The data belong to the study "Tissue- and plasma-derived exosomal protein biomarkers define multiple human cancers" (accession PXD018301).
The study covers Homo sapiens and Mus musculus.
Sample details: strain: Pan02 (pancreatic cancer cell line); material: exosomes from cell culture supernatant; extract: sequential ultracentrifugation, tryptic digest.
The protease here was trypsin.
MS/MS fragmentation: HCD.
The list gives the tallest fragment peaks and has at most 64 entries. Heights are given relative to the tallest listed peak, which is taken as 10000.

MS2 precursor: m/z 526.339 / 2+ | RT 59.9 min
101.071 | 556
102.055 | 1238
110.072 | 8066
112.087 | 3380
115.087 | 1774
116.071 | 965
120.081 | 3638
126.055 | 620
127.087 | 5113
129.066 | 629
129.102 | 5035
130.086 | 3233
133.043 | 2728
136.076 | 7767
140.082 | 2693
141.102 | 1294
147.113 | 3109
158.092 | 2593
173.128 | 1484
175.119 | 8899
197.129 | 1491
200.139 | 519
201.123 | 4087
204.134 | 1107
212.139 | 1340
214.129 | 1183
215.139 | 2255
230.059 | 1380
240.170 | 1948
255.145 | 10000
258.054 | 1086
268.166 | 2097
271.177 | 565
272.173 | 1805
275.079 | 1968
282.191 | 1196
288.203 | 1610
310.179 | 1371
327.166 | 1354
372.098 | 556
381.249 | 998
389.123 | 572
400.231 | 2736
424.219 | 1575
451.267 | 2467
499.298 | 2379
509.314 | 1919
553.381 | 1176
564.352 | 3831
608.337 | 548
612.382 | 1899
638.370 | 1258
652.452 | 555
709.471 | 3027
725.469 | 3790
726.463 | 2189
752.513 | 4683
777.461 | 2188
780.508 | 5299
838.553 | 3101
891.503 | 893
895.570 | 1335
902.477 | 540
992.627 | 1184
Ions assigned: 175.119 y1, 272.173 y2, 400.231 y4, 499.298 y5, 612.382 y6, 725.469 y7, 838.553 y8, 214.129 b1, 553.381 b4, 652.452 b5, 709.471 b6, 780.508 b7, 158.092 y1-17, 255.145 y2-17, 752.513 a7, 112.087 immonium R-17
Ranking: {"[Carbamidomethyl]-RLLLVGAPR": "very likely, 85%"}
Molecular formula: C47H86N16O11
Calculated monoisotopic mass: 1050.6662 Da
Intensity explained: 37%
Bonds covered: 8 of 8
Observed mass: 1050.663 Da
Order not shown by the fragments: none